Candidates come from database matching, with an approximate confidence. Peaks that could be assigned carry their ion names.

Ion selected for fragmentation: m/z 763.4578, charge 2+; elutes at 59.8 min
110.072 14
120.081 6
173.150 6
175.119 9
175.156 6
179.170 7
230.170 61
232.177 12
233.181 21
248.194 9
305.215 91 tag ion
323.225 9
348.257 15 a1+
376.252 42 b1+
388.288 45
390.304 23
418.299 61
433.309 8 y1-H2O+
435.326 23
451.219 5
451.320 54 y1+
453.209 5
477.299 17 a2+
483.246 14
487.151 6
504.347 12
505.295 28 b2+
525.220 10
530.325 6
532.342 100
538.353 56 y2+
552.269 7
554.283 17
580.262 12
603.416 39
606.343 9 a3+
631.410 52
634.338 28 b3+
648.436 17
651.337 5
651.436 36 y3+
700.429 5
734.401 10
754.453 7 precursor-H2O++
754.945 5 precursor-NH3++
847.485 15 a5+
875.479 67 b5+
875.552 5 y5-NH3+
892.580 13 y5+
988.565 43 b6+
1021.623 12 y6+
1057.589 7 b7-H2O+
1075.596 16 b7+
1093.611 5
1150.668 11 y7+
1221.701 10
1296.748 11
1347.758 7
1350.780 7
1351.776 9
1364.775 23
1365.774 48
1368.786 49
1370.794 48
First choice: [TMTpro]-AEEQLLSK[TMTpro] (99%)
Molecular formula: C55[13C]14H118N12[15N]4O21
Calculated mass: 1524.9009 Da
Mass error: +0.1 ppm
Bonds covered: 6 of 7
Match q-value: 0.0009
Source protein: Microspherule protein 1 (MCRS1, Q96EZ8)
Protein positions: 212-219
Protein's organism: Homo sapiens
Observed mass: 1524.901 Da
Order not fixed by the main ion series: Q4-L5

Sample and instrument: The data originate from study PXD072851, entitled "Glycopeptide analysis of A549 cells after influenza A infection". Sample conditions: organism: Homo sapiens; influenza A virus; strain: A549; material: cells; fraction: F13. Cleavage enzyme: trypsin. For these spectra the fragmentation method was HCD.